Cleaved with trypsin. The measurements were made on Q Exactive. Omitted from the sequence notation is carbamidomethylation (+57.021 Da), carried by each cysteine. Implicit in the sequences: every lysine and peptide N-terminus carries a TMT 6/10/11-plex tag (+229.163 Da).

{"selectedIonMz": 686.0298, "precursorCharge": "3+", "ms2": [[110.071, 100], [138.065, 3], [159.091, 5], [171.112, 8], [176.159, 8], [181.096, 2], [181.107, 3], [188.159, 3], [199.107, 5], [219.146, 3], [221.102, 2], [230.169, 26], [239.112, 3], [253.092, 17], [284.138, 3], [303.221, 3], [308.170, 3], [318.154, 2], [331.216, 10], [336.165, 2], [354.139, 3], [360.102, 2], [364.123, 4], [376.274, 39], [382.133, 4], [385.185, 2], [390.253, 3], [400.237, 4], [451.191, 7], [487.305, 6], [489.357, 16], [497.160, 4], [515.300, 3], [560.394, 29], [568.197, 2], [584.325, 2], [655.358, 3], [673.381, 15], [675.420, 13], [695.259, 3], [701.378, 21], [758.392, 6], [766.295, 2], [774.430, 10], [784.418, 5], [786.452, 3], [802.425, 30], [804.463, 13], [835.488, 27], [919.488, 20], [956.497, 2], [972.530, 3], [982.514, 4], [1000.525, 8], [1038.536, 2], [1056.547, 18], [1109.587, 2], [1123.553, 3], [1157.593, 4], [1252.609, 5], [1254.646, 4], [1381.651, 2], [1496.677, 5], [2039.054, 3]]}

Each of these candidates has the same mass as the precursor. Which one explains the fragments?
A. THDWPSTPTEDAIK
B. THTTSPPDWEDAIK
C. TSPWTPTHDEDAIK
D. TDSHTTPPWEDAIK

Answer: C
Matched fragment ions of the b and y series: 9 for A, 9 for B, 17 for C and 9 for D.

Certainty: 99%
Peak identities:
y1: 376.274
y2: 489.357
y3: 560.394
y4: 675.420
y5: 804.463
y6: 919.488
y7: 1056.547
y8: 1157.593
y9: 1254.646
b1: 331.216
b3: 515.300
b4: 701.378
b5: 802.425
b7: 1000.525
b9: 1252.609
b10: 1381.651
b11: 1496.677
y5-H2O: 786.452
y7-H2O: 1038.536
b2-H2O: 400.237
b5-H2O: 784.418
b7-H2O: 982.514
a1: 303.221
a2: 390.253
a3: 487.305
a4: 673.381
a5: 774.430
a7: 972.530
internal-TP-CO: 171.112
internal-TP-H2O: 181.096
internal-TP: 199.107
internal-TH-H2O: 221.102
internal-TH: 239.112
internal-HD: 253.092
internal-PW: 284.138
internal-PTH-H2O: 318.154
internal-PTH: 336.165
internal-THD: 354.139
internal-DED: 360.102
internal-HDE-H2O: 364.123
internal-HDE: 382.133
internal-PWT: 385.185
internal-PTHD: 451.191
internal-HDED: 497.160
internal-PTHDED: 695.259
immonium H: 110.071
immonium W: 159.091
cleaved tag: 230.169